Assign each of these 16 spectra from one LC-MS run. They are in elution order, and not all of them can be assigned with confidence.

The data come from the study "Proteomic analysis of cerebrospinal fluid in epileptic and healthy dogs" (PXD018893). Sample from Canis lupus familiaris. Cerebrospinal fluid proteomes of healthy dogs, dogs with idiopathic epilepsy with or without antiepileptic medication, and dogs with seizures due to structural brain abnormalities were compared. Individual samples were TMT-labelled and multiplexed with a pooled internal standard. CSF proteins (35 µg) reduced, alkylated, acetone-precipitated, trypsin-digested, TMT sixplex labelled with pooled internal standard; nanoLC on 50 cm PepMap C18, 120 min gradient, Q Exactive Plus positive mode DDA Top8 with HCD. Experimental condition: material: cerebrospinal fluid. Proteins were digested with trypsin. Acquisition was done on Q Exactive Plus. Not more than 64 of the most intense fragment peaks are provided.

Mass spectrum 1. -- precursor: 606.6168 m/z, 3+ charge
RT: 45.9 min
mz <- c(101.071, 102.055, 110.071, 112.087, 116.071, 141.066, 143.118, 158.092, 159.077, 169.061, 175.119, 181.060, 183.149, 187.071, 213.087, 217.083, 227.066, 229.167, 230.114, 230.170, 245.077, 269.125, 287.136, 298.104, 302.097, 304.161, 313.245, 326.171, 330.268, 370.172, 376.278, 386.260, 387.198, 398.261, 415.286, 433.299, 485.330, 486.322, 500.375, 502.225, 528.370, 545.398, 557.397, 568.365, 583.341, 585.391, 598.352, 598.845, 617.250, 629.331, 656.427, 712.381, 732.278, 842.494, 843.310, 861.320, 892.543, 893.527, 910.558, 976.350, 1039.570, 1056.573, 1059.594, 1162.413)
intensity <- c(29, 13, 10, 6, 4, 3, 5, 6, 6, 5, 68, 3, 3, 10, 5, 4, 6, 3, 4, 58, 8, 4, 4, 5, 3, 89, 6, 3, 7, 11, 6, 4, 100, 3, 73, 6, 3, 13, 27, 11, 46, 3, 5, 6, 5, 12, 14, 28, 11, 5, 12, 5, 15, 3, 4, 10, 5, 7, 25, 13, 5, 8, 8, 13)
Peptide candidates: {"K[+229.1629]GLQGEDEDDDPDR": "95%"}
Peak annotations: 175.119 y1, 387.198 y3, 502.225 y4, 617.250 y5, 732.278 y6, 861.320 y7, 976.350 y8, 1162.413 y10, 415.286 b2, 528.370 b3, 656.427 b4, 842.494 b6, 158.092 y1-NH3, 370.172 y3-NH3, 843.310 y7-H2O, 398.261 b2-NH3, 330.268 a1, 500.375 a3, 159.077 internal GE-CO, 169.061 internal GE-H2O, 187.071 internal GE, 213.087 internal DP, 217.083 internal ED-CO, 227.066 internal ED-H2O, 245.077 internal ED, 302.097 internal GED, 101.071 immonium Q, 102.055 immonium E, 112.087 immonium R-NH3, 230.170 tag ion

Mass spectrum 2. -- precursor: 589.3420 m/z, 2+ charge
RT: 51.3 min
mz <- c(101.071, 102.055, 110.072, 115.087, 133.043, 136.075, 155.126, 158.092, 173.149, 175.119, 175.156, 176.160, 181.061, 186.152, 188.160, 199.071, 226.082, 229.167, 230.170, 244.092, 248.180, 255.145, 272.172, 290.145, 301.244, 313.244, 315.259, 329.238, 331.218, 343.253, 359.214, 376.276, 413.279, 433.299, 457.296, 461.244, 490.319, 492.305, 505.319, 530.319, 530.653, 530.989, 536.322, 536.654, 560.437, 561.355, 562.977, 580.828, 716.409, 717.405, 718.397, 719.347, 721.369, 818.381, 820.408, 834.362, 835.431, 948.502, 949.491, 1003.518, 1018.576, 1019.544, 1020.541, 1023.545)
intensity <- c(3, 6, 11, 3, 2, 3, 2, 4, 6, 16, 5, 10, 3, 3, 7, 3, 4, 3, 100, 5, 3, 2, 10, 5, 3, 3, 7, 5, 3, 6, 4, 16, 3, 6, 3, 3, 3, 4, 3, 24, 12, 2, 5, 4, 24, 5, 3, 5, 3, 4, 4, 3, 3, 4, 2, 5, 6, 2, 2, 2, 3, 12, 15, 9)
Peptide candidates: no confident match

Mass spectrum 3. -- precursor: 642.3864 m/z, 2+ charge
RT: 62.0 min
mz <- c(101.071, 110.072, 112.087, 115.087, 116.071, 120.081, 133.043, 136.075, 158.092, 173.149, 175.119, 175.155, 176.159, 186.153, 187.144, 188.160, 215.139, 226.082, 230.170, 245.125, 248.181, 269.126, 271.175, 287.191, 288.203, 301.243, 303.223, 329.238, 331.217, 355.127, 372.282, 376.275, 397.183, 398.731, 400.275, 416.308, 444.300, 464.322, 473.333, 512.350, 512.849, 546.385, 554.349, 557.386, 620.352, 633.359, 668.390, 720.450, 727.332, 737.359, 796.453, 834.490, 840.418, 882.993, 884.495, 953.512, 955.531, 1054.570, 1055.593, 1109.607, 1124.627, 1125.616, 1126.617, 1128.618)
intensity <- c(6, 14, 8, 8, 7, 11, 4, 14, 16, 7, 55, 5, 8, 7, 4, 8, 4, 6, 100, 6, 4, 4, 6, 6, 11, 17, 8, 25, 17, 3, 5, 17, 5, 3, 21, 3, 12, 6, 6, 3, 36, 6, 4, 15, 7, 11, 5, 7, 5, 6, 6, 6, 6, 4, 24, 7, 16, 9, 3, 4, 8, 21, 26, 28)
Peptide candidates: {"[+229.1629]-VAPGNQVTLR": "99%"}
Peak annotations: 175.119 y1, 288.203 y2, 884.495 y8, 955.531 y9, 329.238 b1, 400.275 b2, 554.349 b4, 668.390 b5, 796.453 b6, 158.092 y1-NH3, 271.175 y2-NH3, 301.243 a1, 372.282 a2, 269.126 internal PGN, 397.183 internal PGNQ, 101.071 immonium Q, 112.087 immonium R-NH3, 230.170 tag ion

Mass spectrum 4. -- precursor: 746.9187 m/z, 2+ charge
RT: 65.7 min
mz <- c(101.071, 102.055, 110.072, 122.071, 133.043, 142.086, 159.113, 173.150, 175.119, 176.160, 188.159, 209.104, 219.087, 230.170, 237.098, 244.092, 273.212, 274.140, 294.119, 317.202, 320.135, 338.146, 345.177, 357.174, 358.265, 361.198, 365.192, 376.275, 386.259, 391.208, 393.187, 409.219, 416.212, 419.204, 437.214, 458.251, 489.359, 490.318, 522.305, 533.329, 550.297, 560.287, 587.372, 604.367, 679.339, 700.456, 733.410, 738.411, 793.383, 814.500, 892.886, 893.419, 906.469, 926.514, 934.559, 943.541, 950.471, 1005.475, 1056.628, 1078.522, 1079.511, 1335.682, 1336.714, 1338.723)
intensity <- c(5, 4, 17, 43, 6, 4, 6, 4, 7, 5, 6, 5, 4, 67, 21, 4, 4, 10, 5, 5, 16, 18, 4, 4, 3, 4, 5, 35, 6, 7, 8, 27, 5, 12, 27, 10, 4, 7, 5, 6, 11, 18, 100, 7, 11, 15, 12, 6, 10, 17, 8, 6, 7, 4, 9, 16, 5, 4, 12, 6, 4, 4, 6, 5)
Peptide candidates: {"[+229.1629]-FLNTARDRNR with an M+1 precursor": "30%"}
Peak annotations: 175.119 y1, 560.287 y4, 490.318 b2, 604.367 b3, 230.170 tag ion

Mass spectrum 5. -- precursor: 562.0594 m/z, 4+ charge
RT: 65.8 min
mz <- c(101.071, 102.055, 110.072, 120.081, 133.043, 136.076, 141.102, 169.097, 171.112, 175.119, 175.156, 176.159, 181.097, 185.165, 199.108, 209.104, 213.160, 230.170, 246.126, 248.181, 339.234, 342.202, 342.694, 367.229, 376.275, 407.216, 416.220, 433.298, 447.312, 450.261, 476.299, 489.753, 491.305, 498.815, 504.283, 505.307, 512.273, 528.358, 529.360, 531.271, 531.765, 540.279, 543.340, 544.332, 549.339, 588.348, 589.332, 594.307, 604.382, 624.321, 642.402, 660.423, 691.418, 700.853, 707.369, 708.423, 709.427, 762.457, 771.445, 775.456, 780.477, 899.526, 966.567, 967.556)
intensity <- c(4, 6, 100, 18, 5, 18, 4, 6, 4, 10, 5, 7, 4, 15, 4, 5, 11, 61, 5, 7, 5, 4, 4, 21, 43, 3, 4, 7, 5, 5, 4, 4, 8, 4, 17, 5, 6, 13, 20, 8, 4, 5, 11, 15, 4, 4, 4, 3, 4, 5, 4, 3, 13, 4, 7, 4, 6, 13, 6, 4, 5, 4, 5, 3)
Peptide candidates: {"[+229.1629]-HHPTEFTPAVHASLDK[+229.1629]": "99%"}
Peak annotations: 376.275 y1, 491.305 y2, 604.382 y3, 691.418 y4, 762.457 y5, 899.526 y6, 450.261 y6++, 367.229 b1, 504.283 b2, 416.220 b5++, 489.753 b6++, 540.279 b7++, 624.321 b9++, 342.694 b4-H2O++, 407.216 b5-H2O++, 531.271 b7-H2O++, 339.234 a1, 476.299 a2, 141.102 internal PA-CO, 169.097 internal PA, 171.112 internal AV, 181.097 internal PT-H2O, 199.108 internal PT, 209.104 internal HA, 102.055 immonium E, 110.072 immonium H, 120.081 immonium F, 230.170 tag ion

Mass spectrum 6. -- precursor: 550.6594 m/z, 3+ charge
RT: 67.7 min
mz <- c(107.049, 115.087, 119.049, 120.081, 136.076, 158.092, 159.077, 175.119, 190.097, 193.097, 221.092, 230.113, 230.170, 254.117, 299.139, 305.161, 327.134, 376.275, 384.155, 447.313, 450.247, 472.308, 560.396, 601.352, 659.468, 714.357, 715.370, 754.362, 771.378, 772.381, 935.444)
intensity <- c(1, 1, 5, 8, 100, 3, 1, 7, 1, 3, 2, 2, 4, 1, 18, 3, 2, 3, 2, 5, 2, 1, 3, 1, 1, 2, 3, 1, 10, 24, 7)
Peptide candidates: {"K[+229.1629]NENFEVIAK[+229.1629]": "75%", "[+229.1629]-KNENFEVIAK[+229.1629]": "10%"}
Peak annotations for the first candidate: 376.275 y1, 447.313 y2, 560.396 y3, 659.468 y4, 472.308 b2, 601.352 b3, 120.081 immonium F, 230.170 tag ion

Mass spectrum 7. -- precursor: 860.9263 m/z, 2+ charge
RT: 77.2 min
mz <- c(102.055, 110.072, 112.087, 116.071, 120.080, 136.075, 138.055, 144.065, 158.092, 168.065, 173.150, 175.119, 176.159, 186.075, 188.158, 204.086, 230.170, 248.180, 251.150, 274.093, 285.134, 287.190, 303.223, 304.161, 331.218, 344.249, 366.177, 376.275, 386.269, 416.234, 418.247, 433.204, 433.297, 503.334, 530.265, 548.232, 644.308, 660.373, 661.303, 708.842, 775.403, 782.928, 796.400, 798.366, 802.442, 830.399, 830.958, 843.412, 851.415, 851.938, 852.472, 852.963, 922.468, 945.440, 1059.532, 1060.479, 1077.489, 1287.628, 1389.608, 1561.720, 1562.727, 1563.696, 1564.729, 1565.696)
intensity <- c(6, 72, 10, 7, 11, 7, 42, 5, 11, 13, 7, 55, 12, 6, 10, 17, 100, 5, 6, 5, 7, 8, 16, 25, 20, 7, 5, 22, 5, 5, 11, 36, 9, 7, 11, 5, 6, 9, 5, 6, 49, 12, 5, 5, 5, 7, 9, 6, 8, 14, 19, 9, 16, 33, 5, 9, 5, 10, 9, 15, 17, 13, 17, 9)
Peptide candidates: {"[+229.1629]-TSLEDFHLDEER with an M+1 precursor": "99%"}
Peak annotations: 175.119 y1, 304.161 y2, 433.204 y3, 548.232 y4, 661.303 y5, 798.366 y6, 945.440 y7, 1060.479 y8, 1389.608 y11, 331.218 b1, 418.247 b2, 660.373 b4, 775.403 b5, 922.468 b6, 1059.532 b7, 530.265 b7++, 1287.628 b9, 708.842 b10++, 158.092 y1-NH3, 303.223 a1, 503.334 a3, 851.415 prec-H2O++, 251.150 internal HL, 285.134 internal FH, 366.177 internal HLD, 102.055 immonium E, 110.072 immonium H, 112.087 immonium R-NH3, 120.080 immonium F, 230.170 tag ion

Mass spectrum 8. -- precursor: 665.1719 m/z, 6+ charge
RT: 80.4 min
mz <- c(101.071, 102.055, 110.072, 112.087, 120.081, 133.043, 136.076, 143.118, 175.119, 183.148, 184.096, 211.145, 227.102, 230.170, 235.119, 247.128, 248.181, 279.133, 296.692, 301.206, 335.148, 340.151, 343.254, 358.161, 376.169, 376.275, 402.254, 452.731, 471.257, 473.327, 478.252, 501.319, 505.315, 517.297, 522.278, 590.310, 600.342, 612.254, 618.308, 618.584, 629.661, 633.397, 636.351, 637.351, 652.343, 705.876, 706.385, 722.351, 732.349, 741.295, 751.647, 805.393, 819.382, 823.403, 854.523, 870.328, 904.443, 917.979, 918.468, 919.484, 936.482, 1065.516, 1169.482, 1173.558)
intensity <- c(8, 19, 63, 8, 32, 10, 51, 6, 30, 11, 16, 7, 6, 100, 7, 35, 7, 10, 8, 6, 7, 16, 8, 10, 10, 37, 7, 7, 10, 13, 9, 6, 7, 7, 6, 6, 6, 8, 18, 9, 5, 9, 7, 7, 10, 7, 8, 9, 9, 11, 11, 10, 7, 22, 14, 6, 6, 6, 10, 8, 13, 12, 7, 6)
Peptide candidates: {"[+229.1629]-WSDNSPHK[+229.1629]PNYTPEK[+229.1629]HPLEGLEENYC[+57.0215]R with an M+1 precursor": "90%"}
Peak annotations: 175.119 y1, 335.148 y2, 612.254 y4, 741.295 y5, 870.328 y6, 1169.482 y9, 618.308 b3, 732.349 b4, 819.382 b5, 705.876 b8++, 1173.558 y17-H2O++, 590.310 a3, 102.055 immonium E, 110.072 immonium H, 112.087 immonium R-NH3, 133.043 immonium C(cam), 136.076 immonium Y, 230.170 tag ion

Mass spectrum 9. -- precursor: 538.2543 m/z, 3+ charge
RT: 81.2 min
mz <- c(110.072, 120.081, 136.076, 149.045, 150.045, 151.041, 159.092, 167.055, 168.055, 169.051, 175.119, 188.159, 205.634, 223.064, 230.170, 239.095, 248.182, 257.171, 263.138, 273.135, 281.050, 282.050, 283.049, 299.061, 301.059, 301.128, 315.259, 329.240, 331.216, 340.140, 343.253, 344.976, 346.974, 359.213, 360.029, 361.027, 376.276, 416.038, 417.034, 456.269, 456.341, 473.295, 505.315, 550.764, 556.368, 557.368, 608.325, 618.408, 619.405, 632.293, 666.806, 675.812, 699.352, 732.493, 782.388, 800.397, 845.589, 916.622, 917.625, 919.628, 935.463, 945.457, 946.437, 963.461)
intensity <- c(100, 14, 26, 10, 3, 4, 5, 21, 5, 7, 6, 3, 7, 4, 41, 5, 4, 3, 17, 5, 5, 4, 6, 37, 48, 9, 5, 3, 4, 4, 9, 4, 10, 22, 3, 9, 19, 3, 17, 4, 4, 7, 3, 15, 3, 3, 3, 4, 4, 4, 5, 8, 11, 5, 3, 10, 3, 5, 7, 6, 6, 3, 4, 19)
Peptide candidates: {"[+229.1629]-EPQDTYHYSPF": "99%"}
Peak annotations: 263.138 y2, 359.213 b1, 456.269 b2, 699.352 b4, 800.397 b5, 963.461 b6, 550.764 b7++, 632.293 b8++, 675.812 b9++, 782.388 b5-H2O, 945.457 b6-H2O, 946.437 b6-NH3, 666.806 b9-H2O++, 331.216 a1, 935.463 a6, 273.135 internal YH-CO, 301.128 internal YH, 110.072 immonium H, 120.081 immonium F, 136.076 immonium Y, 230.170 tag ion

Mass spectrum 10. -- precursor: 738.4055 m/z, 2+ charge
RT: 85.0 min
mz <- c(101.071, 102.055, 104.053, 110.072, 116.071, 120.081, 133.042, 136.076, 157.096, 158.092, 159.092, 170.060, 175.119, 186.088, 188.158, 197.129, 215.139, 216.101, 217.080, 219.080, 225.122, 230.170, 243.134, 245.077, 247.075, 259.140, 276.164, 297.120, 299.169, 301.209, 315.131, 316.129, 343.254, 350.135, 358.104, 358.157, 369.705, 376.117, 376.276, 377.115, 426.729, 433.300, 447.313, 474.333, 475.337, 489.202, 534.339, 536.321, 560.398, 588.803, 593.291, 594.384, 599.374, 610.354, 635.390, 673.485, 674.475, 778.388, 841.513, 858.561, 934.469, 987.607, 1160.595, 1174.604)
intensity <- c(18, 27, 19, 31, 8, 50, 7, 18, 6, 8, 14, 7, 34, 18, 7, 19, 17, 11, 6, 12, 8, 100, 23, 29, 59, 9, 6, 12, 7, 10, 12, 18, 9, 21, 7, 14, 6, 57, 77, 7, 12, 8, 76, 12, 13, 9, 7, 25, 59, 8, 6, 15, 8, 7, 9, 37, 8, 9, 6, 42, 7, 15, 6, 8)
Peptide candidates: {"MDELEGQLLAK[+229.1629]": "99%"}
Peak annotations: 376.276 y1, 447.313 y2, 560.398 y3, 673.485 y4, 858.561 y6, 987.607 y7, 247.075 b2, 376.117 b3, 489.202 b4, 358.104 b3-H2O, 219.080 a2, 297.120 internal EGQ-H2O, 299.169 internal GQL, 315.131 internal EGQ, 101.071 immonium Q, 102.055 immonium E, 104.053 immonium M, 230.170 tag ion

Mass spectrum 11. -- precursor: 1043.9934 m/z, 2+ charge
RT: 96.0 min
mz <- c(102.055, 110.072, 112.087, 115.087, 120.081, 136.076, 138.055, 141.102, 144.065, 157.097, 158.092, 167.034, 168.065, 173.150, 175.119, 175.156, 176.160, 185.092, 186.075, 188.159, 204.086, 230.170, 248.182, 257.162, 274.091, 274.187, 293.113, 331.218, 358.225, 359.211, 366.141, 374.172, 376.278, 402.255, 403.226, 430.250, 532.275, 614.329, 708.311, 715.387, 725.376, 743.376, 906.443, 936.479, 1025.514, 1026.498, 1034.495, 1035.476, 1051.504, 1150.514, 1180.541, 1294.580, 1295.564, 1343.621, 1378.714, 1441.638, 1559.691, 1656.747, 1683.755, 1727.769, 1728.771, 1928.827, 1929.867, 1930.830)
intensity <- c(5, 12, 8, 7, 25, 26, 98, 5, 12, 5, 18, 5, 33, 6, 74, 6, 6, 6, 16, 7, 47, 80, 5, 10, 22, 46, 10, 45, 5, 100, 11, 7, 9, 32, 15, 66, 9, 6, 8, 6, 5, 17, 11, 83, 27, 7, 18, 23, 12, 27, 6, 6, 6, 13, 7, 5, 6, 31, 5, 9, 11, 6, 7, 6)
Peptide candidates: {"[+229.1629]-EAPSEYEDGSFIEEVR with an M+1 precursor": "99%"}
Peak annotations: 175.119 y1, 274.187 y2, 403.226 y3, 532.275 y4, 936.479 y8, 1051.504 y9, 1180.541 y10, 1343.621 y11, 1559.691 y13, 1656.747 y14, 1727.769 y15, 359.211 b1, 430.250 b2, 614.329 b4, 743.376 b5, 906.443 b6, 1035.476 b7, 1150.514 b8, 1294.580 b10, 1441.638 b11, 1683.755 b13, 158.092 y1-NH3, 257.162 y2-NH3, 725.376 b5-H2O, 331.218 a1, 402.255 a2, 715.387 a5, 1034.495 prec-H2O++, 157.097 internal PS-CO, 185.092 internal PS, 293.113 internal EY, 102.055 immonium E, 112.087 immonium R-NH3, 120.081 immonium F, 136.076 immonium Y, 230.170 tag ion, 1728.771 y15 13C

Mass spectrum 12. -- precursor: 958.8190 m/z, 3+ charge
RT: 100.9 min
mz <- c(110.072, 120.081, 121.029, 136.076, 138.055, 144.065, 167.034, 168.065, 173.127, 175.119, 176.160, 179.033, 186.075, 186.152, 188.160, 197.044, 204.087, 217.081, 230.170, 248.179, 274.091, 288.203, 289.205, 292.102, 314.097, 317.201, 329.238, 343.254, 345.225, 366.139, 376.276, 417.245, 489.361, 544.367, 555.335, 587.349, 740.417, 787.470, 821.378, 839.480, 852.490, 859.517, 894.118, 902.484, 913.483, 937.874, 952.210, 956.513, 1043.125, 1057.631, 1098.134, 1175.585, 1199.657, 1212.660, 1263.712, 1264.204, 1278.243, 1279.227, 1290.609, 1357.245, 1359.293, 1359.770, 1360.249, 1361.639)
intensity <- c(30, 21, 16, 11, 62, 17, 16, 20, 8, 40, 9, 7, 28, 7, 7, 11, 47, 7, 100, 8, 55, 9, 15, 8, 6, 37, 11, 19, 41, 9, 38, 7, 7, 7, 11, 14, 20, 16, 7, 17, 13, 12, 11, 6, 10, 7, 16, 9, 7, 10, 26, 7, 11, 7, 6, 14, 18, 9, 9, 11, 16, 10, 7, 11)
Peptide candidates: {"[+229.1629]-LPDGQVTDESLQADSDADSIGLELR with an M+1 precursor": "90%"}
Peak annotations: 175.119 y1, 288.203 y2, 417.245 y3, 587.349 y5, 787.470 y7, 902.484 y8, 1175.585 y11, 1290.609 y12, 1361.639 y13, 343.254 b1, 555.335 b3, 740.417 b5, 839.480 b6, 956.513 y9-NH3, 230.170 tag ion

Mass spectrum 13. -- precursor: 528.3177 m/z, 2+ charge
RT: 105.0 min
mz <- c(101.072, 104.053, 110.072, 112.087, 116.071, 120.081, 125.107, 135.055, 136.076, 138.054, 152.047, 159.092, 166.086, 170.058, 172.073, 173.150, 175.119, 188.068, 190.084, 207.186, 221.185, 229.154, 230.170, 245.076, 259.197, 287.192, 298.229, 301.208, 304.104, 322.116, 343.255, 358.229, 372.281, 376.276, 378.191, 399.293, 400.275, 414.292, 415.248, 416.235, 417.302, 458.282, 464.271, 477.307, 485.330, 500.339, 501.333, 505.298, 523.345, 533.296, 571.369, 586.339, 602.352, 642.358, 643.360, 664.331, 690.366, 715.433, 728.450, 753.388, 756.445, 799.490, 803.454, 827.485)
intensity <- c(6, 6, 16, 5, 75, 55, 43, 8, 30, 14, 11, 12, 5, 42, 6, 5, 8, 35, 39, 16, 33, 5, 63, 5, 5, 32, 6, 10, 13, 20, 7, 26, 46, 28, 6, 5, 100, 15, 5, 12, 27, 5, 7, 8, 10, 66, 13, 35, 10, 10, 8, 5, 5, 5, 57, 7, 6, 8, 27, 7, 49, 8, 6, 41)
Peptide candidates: {"[+229.1629]-GELGGLALP": "99%"}
Peak annotations: 116.071 y1, 229.154 y2, 287.192 b1, 416.235 b2, 586.339 b4, 643.360 b5, 756.445 b6, 827.485 b7, 259.197 a1, 728.450 a6, 799.490 a7, 230.170 tag ion

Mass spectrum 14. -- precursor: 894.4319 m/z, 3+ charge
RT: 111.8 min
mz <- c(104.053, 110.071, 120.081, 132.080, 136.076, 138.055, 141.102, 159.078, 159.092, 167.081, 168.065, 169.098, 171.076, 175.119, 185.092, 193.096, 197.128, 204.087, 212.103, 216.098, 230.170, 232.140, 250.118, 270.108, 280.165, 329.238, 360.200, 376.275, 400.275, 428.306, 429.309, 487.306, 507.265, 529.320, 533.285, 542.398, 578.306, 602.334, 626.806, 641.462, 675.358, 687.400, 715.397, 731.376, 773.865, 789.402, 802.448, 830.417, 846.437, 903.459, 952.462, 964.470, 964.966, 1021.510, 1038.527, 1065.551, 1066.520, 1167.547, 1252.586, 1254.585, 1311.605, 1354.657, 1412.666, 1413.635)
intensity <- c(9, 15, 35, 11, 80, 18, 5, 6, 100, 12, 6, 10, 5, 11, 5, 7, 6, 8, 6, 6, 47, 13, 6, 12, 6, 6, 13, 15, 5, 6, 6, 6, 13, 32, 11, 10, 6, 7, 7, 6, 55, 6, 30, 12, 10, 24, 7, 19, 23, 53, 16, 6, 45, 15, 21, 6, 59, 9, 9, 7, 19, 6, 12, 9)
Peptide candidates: {"[+229.1629]-GLEWMGYW[+15.9949]TGSTNYNPAFQGR with an M+1 precursor": "90%"}
Peak annotations: 175.119 y1, 232.140 y2, 360.200 y3, 507.265 y4, 578.306 y5, 675.358 y6, 789.402 y7, 952.462 y8, 1167.547 y10, 1254.585 y11, 1311.605 y12, 1412.666 y13, 400.275 b2, 529.320 b3, 715.397 b4, 846.437 b5, 903.459 b6, 1066.520 b7, 687.400 a4, 1038.527 a7, 141.102 internal PA-CO, 159.078 internal TG, 169.098 internal PA, 212.103 internal NP, 216.098 internal TN, 104.053 immonium M, 120.081 immonium F, 136.076 immonium Y, 159.092 immonium W, 230.170 tag ion

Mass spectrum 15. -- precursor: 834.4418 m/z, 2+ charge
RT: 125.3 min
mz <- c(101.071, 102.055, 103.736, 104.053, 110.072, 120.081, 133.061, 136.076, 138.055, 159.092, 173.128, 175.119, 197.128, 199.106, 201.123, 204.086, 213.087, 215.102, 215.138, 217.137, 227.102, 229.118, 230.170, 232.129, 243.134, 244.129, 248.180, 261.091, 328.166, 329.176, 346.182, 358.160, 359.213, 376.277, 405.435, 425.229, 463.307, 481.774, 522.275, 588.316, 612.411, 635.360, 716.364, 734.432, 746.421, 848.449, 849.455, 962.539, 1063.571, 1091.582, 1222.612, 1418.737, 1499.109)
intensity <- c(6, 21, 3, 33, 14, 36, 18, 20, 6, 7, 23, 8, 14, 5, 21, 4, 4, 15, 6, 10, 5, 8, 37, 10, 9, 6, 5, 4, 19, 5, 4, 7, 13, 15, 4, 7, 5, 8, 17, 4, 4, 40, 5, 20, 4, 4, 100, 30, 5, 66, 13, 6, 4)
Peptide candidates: {"[+229.1629]-EYIVDLEMLTVN": "99%"}
Peak annotations: 133.061 y1, 232.129 y2, 359.213 b1, 522.275 b2, 635.360 b3, 734.432 b4, 849.455 b5, 962.539 b6, 1091.582 b7, 1222.612 b8, 215.102 y2-NH3, 1418.737 b10-H2O, 173.128 internal TV-CO, 197.128 internal LT-H2O, 201.123 internal TV, 215.138 internal LT, 229.118 internal DL, 243.134 internal LE, 261.091 internal EM, 328.166 internal MLT-H2O, 346.182 internal MLT, 358.160 internal DLE, 102.055 immonium E, 104.053 immonium M, 136.076 immonium Y, 230.170 tag ion

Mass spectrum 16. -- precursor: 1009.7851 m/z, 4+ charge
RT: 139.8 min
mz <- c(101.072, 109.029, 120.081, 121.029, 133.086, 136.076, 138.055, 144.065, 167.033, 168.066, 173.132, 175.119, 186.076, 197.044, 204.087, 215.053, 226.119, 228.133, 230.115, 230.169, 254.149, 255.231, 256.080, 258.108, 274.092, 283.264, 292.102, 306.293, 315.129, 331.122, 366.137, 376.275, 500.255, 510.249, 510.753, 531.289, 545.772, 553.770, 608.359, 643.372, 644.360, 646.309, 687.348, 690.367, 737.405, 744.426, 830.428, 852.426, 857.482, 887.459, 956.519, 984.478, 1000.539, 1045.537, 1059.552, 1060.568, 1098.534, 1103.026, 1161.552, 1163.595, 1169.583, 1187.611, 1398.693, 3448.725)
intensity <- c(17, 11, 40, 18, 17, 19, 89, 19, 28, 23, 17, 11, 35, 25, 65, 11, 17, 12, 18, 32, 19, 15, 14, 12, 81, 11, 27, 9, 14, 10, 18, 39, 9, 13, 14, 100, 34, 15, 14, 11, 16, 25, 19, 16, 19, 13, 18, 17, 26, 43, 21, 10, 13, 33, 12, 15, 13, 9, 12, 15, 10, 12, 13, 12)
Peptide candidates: {"[+229.1629]-MLSESQNAASGTILSP[+15.9949]TTLFGTLASFYLGALDPTASR with an M+2 precursor": "55%", "[+229.1629]-M[+15.9949]LSESQNAASGTILSPTTLFGTLASFYLGALDPTASR with an M+2 precursor": "5%"}
Peak annotations for the first candidate: 175.119 y1, 531.289 y5, 646.309 y6, 830.428 y8, 887.459 y9, 1000.539 y10, 1163.595 y11, 690.367 b4, 101.072 immonium Q, 120.081 immonium F, 136.076 immonium Y, 230.169 tag ion